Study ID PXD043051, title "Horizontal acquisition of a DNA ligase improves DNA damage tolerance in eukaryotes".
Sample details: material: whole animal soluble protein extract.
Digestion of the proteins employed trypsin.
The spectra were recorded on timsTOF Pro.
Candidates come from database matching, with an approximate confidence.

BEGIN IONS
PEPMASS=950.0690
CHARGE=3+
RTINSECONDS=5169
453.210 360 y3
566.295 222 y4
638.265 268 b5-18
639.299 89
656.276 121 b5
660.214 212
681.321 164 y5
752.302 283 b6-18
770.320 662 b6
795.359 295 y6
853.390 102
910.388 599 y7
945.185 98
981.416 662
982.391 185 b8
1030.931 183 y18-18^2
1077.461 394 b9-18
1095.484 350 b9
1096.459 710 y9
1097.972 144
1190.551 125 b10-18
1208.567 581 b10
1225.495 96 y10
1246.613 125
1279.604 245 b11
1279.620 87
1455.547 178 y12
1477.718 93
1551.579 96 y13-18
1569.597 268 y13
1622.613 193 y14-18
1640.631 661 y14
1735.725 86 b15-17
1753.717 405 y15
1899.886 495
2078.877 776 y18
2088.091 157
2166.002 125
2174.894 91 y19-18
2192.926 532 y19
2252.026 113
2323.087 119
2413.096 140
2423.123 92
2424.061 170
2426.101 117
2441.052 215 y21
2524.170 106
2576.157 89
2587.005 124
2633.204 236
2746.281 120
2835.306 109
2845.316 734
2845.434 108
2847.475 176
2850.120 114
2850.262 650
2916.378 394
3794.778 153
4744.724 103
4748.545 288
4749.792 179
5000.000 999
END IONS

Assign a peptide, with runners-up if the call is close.
EMFTFNPDLIANDDEDADNDIDYR (prob. 99%)